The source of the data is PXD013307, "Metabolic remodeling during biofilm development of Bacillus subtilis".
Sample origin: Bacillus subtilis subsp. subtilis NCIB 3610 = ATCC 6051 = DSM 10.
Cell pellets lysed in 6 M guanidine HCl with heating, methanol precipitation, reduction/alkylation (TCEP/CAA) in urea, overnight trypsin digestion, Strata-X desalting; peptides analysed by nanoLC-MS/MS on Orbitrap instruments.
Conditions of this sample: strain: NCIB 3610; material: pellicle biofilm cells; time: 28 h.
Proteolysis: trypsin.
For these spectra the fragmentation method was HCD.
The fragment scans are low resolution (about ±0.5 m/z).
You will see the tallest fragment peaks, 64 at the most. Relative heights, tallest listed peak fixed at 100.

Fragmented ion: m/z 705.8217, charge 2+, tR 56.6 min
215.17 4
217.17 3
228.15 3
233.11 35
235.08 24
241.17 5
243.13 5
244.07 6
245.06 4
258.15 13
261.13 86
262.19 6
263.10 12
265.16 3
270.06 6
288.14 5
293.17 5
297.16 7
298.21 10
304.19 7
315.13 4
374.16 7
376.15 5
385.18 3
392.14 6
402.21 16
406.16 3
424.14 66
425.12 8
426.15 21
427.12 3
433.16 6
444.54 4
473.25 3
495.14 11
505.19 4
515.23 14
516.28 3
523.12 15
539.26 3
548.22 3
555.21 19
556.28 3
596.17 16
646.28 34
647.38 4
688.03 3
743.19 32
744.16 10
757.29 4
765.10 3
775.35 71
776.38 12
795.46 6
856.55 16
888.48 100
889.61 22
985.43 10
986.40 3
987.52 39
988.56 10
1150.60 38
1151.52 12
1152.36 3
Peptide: (pyro)-QWQEIFYEER
Confidence: 0.90
Competing matches: none close
Modified residues: cyclisation to pyroglutamate on the N-terminus; Share of listed intensity explained: 17%; Backbone bonds with an ion: 7 of 9; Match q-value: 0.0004; Organism: Bacillus subtilis; Observed mass: 1409.629 Da
What each peak is:
215.17 4 ?
217.17 3 ?
228.15 3 ?
233.11 35 ?
235.08 24 ?
241.17 5 ?
243.13 5 ?
244.07 6 ?
245.06 4 ?
258.15 13 ?
261.13 86 ?
262.19 6 ?
263.10 12 ?
265.16 3 ?
270.06 6 a2
288.14 5 ?
293.17 5 ?
297.16 7 ?
298.21 10 b2
304.19 7 y2
315.13 4 ?
374.16 7 ?
376.15 5 ?
385.18 3 ?
392.14 6 ?
402.21 16 ?
406.16 3 ?
424.14 66 ?
425.12 8 ?
426.15 21 b3
427.12 3 b3 13C
433.16 6 y3
444.54 4 ?
473.25 3 ?
495.14 11 ?
505.19 4 ?
515.23 14 ?
516.28 3 ?
523.12 15 ?
539.26 3 ?
548.22 3 ?
555.21 19 b4
556.28 3 b4 13C
596.17 16 y4
646.28 34 ?
647.38 4 ?
688.03 3 ?
743.19 32 y5
744.16 10 y5 13C
757.29 4 ?
765.10 3 ?
775.35 71 ?
776.38 12 ?
795.46 6 ?
856.55 16 y6
888.48 100 ?
889.61 22 ?
985.43 10 y7
986.40 3 y7 13C
987.52 39 ?
988.56 10 ?
1150.60 38 ?
1151.52 12 ?
1152.36 3 ?